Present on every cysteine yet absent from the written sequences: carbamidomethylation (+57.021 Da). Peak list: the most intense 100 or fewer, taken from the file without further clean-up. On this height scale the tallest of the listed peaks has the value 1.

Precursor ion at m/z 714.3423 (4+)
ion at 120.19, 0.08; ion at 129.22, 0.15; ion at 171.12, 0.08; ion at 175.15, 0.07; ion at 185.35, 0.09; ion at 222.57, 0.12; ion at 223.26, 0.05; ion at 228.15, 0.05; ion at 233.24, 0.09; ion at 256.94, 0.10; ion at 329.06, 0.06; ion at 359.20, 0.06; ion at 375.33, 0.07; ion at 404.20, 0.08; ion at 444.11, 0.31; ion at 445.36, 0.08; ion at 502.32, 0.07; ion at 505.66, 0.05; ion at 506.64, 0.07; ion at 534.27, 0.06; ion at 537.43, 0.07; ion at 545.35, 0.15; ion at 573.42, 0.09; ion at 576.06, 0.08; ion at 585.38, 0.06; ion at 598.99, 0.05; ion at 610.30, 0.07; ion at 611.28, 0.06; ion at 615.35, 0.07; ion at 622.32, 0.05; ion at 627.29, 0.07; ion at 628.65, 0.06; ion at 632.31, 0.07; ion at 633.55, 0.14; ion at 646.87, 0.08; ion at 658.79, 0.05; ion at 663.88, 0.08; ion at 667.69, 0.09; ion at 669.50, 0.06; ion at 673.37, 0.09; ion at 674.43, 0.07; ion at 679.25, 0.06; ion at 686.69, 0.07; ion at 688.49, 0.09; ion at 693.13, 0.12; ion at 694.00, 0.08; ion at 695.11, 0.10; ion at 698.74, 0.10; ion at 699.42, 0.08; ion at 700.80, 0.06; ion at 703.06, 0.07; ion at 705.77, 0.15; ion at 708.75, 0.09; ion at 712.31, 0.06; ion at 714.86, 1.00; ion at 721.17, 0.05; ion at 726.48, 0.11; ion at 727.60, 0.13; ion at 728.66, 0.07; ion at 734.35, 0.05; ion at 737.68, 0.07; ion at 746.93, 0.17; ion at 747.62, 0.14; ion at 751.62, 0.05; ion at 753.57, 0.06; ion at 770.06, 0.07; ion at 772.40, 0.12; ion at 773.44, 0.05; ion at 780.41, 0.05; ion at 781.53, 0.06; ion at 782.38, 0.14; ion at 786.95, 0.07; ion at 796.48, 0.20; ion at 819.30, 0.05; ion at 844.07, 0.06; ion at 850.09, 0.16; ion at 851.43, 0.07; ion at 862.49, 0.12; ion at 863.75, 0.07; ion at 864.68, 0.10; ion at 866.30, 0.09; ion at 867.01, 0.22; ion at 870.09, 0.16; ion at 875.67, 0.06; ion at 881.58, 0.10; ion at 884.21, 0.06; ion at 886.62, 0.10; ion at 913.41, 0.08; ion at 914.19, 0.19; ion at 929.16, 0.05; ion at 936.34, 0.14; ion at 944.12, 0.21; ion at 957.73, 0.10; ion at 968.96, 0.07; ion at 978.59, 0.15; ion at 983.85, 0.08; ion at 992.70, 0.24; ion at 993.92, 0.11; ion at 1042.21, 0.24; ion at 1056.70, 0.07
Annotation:
| m/z | ion |
|---|---|
| 444.11 | y4 |
| 992.70 | b18²⁺ |
| 1042.21 | b19²⁺ |
| 746.93 | y20³⁺ |
| 850.09 | b15²⁺ |
| 545.35 | y5 |
| 129.22 | b2 |
| 936.34 | b17²⁺ |
| 772.40 | y7 |
| 708.75 | y19³⁺ |
| 673.37 | y6 |
| 120.19 | imm F |
| 175.15 | y1 |
| 502.32 | b5 |
| 773.44 | y7 M+1 |
Suggested sequence: GAEPFDDFRPQVHDSDGLVVQTPGDR - very strong, 99%
Modifications: none | Molecular formula: C123H184N36O43 | Monoisotopic mass: 2853.3318 Da | Precursor mass error: +2.9 ppm | Share of listed intensity explained: 21% | Backbone bonds with an ion: 12 of 25 | Observed mass: 2853.340 Da | Order taken from the database: G1-A2, E3-F5, F8-S15, D16-G17, P23-D25

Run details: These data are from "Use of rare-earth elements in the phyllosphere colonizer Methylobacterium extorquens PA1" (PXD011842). The sample was obtained from Methylorubrum extorquens PA1. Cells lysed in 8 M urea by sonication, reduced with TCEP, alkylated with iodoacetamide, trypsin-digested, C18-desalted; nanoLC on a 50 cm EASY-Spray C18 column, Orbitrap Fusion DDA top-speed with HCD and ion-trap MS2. Recorded for this sample: strain: PA1; material: bacterial cells. The protein sample was treated with trypsin for digestion. The measurements used Orbitrap Fusion as the mass spectrometer and HCD for fragmentation. Expect fragment mass errors of up to 0.5 m/z.